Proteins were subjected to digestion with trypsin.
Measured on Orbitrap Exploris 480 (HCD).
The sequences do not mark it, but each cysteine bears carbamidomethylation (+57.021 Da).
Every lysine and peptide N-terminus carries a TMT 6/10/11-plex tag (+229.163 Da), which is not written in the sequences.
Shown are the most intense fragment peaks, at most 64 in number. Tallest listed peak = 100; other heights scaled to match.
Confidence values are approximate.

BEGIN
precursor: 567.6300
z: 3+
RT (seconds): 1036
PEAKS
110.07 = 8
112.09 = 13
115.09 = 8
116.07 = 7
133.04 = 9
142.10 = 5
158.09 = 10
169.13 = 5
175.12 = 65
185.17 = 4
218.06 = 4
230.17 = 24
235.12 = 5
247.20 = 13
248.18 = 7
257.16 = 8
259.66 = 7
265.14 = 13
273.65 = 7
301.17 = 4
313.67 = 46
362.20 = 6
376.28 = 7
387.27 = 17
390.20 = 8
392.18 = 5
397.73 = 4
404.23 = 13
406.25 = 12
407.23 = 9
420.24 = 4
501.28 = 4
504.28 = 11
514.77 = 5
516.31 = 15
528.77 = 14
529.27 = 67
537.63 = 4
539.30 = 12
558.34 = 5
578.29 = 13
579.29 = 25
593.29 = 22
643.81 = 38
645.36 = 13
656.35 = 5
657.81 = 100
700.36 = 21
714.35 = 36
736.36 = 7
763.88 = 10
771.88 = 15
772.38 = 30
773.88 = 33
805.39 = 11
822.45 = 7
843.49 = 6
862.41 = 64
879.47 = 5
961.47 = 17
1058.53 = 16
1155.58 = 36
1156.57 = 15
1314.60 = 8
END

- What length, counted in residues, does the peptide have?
  Number of residues: 12.

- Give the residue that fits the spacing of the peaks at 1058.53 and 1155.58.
  They sit 97.05 apart, and that matches proline (P) (residue mass 97.05).

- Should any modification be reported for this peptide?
  Modifications to report: none.

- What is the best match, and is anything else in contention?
    CRPPVGCEELVR, probability 0.99

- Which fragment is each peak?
  immonium R-NH3: 112.09
immonium C(cam): 133.04
y1-NH3: 158.09
y1: 175.12
int. GC: 218.06
cleaved tag: 230.17
y2-NH3: 257.16
b2-NH3^2+: 265.14
b2^2+: 273.65
b3-NH3^2+: 313.67
b4-NH3^2+: 362.20
y3: 387.27
b1: 390.20
b5^2+: 420.24
y4: 516.31
b7^2+: 528.77
b2-NH3: 529.27
y10^2+: 578.29
b8^2+: 593.29
y5: 645.36
y11^2+: 656.35
b9^2+: 657.81
b10^2+: 714.35
b11^2+: 763.88
y6: 805.39
b5-NH3: 822.45
y7: 862.41
b6-NH3: 879.47
y8: 961.47
y9: 1058.53
y10: 1155.58
b9: 1314.60

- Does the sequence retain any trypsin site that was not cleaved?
  Zero missed sites.